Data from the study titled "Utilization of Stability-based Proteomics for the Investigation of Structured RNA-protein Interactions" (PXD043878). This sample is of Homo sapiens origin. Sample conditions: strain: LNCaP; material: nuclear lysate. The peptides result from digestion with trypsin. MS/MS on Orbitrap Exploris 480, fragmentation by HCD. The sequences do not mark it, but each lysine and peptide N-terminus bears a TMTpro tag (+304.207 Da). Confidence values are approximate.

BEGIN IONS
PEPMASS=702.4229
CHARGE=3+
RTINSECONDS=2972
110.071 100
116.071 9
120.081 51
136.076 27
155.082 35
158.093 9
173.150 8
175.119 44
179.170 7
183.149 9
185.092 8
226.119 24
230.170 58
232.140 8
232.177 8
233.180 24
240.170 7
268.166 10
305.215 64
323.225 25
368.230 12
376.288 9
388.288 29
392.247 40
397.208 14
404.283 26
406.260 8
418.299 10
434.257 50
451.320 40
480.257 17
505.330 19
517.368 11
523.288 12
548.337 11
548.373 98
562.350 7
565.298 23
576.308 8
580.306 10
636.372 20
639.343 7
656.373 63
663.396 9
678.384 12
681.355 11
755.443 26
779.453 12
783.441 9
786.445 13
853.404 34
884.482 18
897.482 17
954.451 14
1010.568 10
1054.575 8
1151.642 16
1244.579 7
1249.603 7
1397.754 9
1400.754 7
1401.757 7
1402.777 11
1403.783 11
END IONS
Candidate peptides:
1. SIMFNLKDPK (confidence 0.85)
2. SLMFNLKDPK (confidence 0.15)
Mass alone cannot separate the I and L versions.
Elemental formula: C78[13C]21H164N16[15N]6O24S | Monoisotopic mass: 2104.2536 Da | Error: -3.2 ppm | Matched intensity: 31% | Measured neutral mass: 2104.247 Da | Residues whose order the peaks leave open: none
What each peak is, taking the likeliest candidate:
120.081,imm. F
305.215,whole tag
392.247,b1
451.320,y1
505.330,b2
548.373,y2
636.372,b3
663.396,y3
755.443,a4
779.453,b8(2+)
783.441,b4
897.482,b5
1010.568,b6